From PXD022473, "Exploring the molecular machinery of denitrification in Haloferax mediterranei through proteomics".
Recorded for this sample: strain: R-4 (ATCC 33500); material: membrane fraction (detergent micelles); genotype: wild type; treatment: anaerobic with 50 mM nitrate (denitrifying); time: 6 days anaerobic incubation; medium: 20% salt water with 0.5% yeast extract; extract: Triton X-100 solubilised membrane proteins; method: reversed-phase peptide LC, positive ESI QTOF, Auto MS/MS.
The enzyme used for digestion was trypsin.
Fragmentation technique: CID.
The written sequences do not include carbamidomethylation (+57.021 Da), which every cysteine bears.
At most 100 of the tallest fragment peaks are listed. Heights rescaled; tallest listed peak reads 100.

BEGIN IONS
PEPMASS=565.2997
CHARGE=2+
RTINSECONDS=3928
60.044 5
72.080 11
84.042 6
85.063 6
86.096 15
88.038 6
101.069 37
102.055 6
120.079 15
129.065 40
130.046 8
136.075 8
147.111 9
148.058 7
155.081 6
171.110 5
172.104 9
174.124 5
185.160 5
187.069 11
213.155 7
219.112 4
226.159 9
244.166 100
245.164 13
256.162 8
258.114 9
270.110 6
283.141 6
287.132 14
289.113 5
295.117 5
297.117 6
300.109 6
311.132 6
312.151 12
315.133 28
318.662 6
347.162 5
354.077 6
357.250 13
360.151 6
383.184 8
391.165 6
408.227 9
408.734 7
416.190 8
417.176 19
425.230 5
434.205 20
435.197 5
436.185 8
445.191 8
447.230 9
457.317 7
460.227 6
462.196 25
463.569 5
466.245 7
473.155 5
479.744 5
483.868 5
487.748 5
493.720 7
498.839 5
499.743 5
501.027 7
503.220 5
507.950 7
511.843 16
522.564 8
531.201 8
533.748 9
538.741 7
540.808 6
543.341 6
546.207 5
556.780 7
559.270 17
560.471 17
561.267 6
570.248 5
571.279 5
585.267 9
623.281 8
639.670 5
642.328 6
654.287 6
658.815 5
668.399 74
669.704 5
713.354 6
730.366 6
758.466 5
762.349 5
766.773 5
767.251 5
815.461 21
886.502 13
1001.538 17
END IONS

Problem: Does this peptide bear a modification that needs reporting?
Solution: None to report.

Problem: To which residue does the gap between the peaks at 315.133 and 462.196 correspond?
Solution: Observed 147.063, residue mass 147.068, matched to phenylalanine (F).

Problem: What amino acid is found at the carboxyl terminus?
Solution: It is lysine (K).

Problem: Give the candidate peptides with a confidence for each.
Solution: GADAFPDVIPK
Assignment confidence: firm, 99%
Also possible: none found

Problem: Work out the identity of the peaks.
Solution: 72.080 imm V, 86.096 imm L/I, 101.069 a2, 120.079 imm F, 129.065 b2, 147.111 y1, 187.069 internal-AD, 219.112 internal-AF, 244.166 y2, 297.117 b4-H2O, 315.133 b4, 357.250 y3, 434.205 a5, 462.196 b5, 556.780 precursor-NH3^2+, 668.399 y6, 815.461 y7, 886.502 y8, 1001.538 y9

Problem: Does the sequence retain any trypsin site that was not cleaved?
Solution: Zero.

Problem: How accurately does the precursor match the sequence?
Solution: Taking 565.2980 as the calculated m/z, the error equals +2.9 ppm.